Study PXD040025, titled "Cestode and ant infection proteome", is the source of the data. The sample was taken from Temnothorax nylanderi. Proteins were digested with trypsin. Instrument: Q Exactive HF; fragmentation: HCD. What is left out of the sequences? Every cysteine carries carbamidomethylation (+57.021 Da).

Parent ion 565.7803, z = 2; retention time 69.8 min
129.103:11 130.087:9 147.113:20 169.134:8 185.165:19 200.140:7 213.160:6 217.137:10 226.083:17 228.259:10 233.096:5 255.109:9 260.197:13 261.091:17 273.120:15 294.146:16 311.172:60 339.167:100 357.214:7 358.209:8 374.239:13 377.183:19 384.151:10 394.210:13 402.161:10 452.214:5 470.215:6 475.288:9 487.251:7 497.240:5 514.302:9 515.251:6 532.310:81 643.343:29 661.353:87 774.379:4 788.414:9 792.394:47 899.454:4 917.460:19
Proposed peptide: (-17.03)-QNLMEGTNIK (secure, 99%)
Modifications: cyclisation to pyroglutamate on the N-terminus; Theoretical neutral mass: 1129.5438 Da; Precursor error: +2.0 ppm; Bonds covered: 8 of 9; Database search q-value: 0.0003
Annotation: b3 (339.167) | y6 (661.353) | y5 (532.310) | a3 (311.172) | y7 (792.394) | y6-H2O (643.343) | y1 (147.113) | b2 (226.083) | internal ME (261.091) | internal GTN (273.120) | y3 (374.239) | y2 (260.197) | y1-H2O (129.103) | internal EGTN (402.161) | y1-NH3 (130.087) | y5-H2O (514.302) | internal GTN-H2O (255.109) | y4 (475.288) | y3-NH3 (357.214) | internal ME-CO (233.096) | y7-H2O (774.379)